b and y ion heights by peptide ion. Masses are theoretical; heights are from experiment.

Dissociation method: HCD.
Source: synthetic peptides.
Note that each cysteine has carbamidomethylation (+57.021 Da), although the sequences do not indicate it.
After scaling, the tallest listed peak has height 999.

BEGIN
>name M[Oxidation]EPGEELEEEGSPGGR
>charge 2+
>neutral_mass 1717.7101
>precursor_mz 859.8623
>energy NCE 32
mass/charge	Int.	Annotation
175.119	29	y1
232.140	12	y2
277.085	163	b2
289.162	20	y3
386.215	350	y4
431.159	20	b4
473.247	73	y5
530.268	260	y6
560.202	30	b5
659.311	200	y7
689.245	28	b6
721.823	999	y14^2
786.345	5	y15^2
788.353	276	y8
802.329	23	b7
917.396	350	y9
931.371	10	b8
1030.480	273	y10
1060.414	6	b9
1159.523	211	y11
1246.478	18	b11
1288.565	69	y12
1333.510	6	b12
1345.587	144	y13
1442.639	470	y14
1571.682	10	y15
END

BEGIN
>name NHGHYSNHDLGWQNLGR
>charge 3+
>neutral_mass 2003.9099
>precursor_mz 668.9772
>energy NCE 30
mass/charge	Int.	Annotation
175.119	337	y1
252.109	999	b2
446.189	100	b4
459.267	105	y4
531.710	778	b9^2
587.326	458	y5
773.405	146	y6
830.427	959	y7
877.411	390	y15^2
943.511	559	y8
1058.538	398	y9
END

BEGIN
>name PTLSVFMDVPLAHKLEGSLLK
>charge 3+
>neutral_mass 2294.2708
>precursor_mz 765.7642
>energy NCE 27
mass/charge	Int.	Annotation
147.113	159	y1
199.108	398	b2
260.197	83	y2
312.192	156	b3
399.224	188	b4
498.292	119	b5
645.361	134	b6
653.398	403	y12^2
702.932	360	y13^2
825.966	265	y15^2
891.428	181	b8
899.500	999	y16^2
949.034	486	y17^2
990.496	178	b9
992.550	834	y18^2
1018.548	150	b19^2
1049.092	561	y19^2
1099.616	293	y20^2
1305.789	258	y12
END

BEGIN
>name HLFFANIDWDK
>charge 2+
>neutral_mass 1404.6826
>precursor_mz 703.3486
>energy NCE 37
mass/charge	Int.	Annotation
147.113	196	y1
251.150	999	b2
262.140	296	y2
308.666	6	b5^2
398.219	143	b3
448.219	330	y3
545.287	67	b4
563.246	279	y4
616.324	75	b5
676.330	92	y5
730.367	117	b6
790.373	72	y6
843.451	25	b7
861.410	84	y7
958.478	58	b8
1008.479	74	y8
1155.547	110	y9
1268.631	30	y10
END

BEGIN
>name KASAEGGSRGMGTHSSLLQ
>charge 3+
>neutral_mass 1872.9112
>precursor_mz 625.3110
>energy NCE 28
mass/charge	Int.	Annotation
147.076	999	y1
200.139	82	b2
244.129	33	b5^2
260.160	464	y2
373.245	34	y3
460.277	32	y4
487.251	47	b5
516.748	21	b11^2
545.259	24	b12^2
593.803	31	y11^2
595.783	39	b13^2
664.312	203	b14^2
694.341	123	y14^2
707.828	155	b15^2
751.344	319	b16^2
758.862	26	y15^2
794.381	165	y16^2
807.886	841	b17^2
837.897	333	y17^2
842.437	37	y8
864.428	951	b18^2
873.415	376	y18^2
END